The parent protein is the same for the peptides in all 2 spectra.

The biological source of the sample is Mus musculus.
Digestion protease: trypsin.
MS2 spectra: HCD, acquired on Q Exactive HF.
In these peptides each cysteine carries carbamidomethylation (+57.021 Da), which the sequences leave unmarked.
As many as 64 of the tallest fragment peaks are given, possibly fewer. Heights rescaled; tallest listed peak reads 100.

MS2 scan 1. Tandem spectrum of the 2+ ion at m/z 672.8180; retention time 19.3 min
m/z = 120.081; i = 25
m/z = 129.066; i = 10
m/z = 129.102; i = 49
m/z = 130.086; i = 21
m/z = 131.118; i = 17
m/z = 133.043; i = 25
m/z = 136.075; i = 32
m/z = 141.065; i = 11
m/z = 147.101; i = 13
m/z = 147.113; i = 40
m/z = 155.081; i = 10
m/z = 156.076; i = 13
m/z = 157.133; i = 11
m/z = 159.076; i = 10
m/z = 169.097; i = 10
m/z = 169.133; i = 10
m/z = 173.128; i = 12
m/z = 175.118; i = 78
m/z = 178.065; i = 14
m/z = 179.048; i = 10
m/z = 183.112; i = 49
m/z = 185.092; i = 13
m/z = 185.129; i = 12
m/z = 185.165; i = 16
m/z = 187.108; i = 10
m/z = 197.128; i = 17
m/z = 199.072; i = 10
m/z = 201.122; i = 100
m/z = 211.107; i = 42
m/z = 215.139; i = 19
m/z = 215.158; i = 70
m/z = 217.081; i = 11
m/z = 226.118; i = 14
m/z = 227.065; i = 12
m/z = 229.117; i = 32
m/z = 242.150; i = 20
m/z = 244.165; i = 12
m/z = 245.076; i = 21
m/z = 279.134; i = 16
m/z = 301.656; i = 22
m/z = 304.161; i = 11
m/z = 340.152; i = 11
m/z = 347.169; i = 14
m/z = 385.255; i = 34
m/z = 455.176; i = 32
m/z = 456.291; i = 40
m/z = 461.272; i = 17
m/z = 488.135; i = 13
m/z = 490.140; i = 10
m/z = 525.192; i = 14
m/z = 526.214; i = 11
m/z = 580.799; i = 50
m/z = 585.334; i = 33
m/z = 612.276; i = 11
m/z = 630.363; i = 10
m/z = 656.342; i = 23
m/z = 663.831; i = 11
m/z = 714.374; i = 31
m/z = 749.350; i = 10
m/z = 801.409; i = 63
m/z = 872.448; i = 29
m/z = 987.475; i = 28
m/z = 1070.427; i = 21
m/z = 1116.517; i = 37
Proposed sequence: EVEDASEEAPLR (high)
Assignments:
m/z 141.07: int AS-H2O
m/z 159.08: int AS
m/z 169.10: int AP
m/z 175.12: y1
m/z 199.07: int SE-H2O
m/z 201.12: a2
m/z 211.11: b2-H2O
m/z 217.08: int SE
m/z 227.07: int ED-H2O
m/z 229.12: b2
m/z 245.08: int ED
m/z 340.15: b3-H2O
m/z 385.26: y3
m/z 455.18: b4-H2O
m/z 456.29: y4
m/z 526.21: b5-H2O
m/z 585.33: y5
m/z 714.37: y6
m/z 801.41: y7
m/z 872.45: y8
m/z 987.48: y9
m/z 1116.52: y10

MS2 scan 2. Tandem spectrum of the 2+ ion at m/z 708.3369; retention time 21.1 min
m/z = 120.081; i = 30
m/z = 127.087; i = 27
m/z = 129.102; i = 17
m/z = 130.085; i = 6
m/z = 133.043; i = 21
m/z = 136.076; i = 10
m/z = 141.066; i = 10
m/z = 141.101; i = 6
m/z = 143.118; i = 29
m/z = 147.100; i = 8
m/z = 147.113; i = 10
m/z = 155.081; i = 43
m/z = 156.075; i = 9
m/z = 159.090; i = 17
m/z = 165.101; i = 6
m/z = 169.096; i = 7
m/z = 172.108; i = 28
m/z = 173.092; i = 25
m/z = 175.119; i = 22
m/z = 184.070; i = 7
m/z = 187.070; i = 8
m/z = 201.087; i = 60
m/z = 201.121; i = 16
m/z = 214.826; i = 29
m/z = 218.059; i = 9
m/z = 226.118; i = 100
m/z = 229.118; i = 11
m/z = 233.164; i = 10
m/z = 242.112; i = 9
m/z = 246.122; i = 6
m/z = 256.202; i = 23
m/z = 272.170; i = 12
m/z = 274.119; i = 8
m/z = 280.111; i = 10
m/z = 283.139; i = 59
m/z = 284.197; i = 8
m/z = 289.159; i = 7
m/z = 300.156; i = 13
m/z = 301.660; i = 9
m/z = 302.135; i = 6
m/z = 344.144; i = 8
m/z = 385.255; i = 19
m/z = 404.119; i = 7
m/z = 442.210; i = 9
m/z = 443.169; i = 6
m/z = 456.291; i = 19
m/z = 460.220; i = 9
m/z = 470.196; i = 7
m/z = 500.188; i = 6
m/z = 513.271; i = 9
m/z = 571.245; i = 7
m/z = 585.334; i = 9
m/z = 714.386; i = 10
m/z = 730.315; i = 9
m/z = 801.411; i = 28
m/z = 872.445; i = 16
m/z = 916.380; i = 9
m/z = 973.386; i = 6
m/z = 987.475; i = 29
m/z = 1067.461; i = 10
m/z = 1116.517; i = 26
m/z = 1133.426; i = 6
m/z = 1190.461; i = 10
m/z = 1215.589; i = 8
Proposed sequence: AEVEDASEEAPLR (high)
Assignments:
m/z 173.09: a2
m/z 175.12: y1
m/z 201.09: b2
m/z 300.16: b3
m/z 344.14: int VED
m/z 385.26: y3
m/z 456.29: y4
m/z 585.33: y5
m/z 801.41: y7
m/z 872.45: y8
m/z 987.48: y9
m/z 1116.52: y10
m/z 1215.59: y11

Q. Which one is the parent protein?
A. Sarcalumenin (Srl, Q7TQ48).

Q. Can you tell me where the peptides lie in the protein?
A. AEVEDASEEAPLR (20-32), EVEDASEEAPLR (21-32).

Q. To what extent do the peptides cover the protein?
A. 13 out of 472 residues (3%).